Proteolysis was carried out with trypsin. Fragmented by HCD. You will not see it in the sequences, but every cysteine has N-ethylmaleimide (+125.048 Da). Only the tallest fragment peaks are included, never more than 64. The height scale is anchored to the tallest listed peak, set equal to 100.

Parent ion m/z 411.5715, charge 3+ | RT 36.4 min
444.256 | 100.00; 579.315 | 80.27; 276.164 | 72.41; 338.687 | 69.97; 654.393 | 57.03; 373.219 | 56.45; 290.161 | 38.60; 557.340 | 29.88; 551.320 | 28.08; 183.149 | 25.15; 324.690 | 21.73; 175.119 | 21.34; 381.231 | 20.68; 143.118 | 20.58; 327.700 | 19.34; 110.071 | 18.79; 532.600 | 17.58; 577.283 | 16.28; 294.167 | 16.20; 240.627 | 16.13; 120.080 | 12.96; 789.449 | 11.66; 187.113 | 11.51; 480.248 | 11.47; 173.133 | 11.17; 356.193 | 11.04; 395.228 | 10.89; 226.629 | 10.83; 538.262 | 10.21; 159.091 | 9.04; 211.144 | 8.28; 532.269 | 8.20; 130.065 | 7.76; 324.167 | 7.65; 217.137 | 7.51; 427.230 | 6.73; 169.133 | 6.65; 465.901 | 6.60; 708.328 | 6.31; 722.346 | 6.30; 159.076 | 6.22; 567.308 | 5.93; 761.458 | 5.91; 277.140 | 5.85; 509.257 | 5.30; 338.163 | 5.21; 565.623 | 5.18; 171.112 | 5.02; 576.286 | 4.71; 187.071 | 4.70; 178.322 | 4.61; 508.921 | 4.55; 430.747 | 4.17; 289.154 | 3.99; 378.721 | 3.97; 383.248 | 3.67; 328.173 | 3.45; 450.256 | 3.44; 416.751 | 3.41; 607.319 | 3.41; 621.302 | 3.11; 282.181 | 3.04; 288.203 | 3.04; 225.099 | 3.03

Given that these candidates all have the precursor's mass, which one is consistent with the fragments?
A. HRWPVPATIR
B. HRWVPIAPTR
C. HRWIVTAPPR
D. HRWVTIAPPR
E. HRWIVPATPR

B fits best.

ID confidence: 0.99
Fragment assignments:
110.071  Imm-H
159.091  Imm-W
175.119  y1
183.149  PI-CO internal
187.113  y3++
211.144  PI internal
240.627  b3++
276.164  y2
277.140  b2-NH3
282.181  PIA internal
290.161  b4++
294.167  b2
327.700  y6++
338.687  b5++
356.193  y3-NH3
373.219  y3
395.228  b6++
427.230  y4-NH3
430.747  b7++
444.256  y4
480.248  b3
551.320  a4
557.340  y5
579.315  b4
654.393  y6
761.458  a6
789.449  b6